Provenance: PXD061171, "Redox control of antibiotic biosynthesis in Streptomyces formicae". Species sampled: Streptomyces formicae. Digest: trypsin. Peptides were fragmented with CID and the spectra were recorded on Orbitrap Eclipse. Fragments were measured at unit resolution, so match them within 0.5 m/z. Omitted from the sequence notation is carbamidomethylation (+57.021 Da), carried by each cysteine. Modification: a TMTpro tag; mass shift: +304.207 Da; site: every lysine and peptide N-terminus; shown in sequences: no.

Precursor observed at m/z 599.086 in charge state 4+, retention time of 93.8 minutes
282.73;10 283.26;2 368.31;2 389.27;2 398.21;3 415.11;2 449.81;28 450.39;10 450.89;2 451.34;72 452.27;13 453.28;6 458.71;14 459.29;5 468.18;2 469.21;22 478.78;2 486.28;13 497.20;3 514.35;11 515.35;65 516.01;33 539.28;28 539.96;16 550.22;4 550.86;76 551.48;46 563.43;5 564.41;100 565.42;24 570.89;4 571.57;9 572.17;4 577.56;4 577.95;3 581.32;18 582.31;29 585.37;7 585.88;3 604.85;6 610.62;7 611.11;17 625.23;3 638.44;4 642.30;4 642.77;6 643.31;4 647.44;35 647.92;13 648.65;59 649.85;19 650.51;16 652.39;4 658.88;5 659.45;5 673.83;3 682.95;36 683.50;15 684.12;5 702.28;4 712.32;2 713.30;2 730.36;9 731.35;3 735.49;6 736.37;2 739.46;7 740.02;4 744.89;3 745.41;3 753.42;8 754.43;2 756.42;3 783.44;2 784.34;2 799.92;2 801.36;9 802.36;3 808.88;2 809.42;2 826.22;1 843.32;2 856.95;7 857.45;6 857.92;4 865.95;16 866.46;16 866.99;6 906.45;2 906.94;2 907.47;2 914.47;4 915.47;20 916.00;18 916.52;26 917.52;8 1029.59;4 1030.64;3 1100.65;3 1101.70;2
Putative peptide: SFLTYIASEDGQNVLK (99%)
Chemical formula: C96[13C]14H175N21[15N]4O33
Calculated monoisotopic mass: 2392.3135 Da
Intensity explained: 47%
Cleavages seen: 9 of 15
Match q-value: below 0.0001
Residues whose order the peaks leave open: S1-F2, S8-N13
Fragment matches: y1 (451.34), y2 (564.41), y2++ (282.73), y9++ (647.44), y10++ (682.95), y11++ (739.46), b2 (539.28), b3 (652.39), b4 (753.42), b5 (916.52), b6 (1029.59), b6++ (515.35), b7 (1100.65), b7++ (550.86), b13++ (865.95), b14++ (915.47), b4-H2O (735.49), y1 isotope (452.27), y2 isotope (565.42), b4-H2O isotope (736.37), b4 isotope (754.43), b5 isotope (917.52), b6 isotope (1030.64), b7 isotope (1101.70)